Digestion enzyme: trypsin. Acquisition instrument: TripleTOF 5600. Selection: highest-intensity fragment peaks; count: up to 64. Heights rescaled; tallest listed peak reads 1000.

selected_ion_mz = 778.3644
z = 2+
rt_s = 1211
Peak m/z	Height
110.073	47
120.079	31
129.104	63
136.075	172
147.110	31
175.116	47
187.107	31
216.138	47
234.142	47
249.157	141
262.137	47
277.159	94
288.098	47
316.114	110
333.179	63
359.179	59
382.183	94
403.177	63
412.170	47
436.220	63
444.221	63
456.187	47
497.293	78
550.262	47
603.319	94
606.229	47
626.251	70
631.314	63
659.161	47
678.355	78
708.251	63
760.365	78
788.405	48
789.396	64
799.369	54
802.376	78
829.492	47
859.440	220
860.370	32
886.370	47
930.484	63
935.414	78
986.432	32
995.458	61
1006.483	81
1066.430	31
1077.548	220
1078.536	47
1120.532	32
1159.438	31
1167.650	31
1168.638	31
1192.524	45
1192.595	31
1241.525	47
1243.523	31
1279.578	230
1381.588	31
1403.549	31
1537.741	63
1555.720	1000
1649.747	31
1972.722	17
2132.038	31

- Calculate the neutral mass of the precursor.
  M = (m/z − 1.00728) × 2 = 1554.714 Da.

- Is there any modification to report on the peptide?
  None to report.

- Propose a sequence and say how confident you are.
  DEAYFAANAAAQASR - probable, 90%

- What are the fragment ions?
  imm(F) = 120.079; imm(Y) = 136.075; y1 = 175.116; b3 = 316.114; y4-NH3 = 444.221; y6 = 603.319; b5 = 626.251; y8 = 788.405; y9 = 859.440; y10 = 930.484; y11 = 1077.548; b14 = 1381.588; parent = 1555.720

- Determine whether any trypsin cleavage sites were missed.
  No missed sites.

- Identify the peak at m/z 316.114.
  The ion at m/z 316.114 is b3, corresponding to the first 3 residues (DEA), charge 1+.

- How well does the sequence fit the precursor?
  Calculated m/z 778.3604 implies an error of +5.1 ppm.

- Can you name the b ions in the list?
  b3, b5 and b14.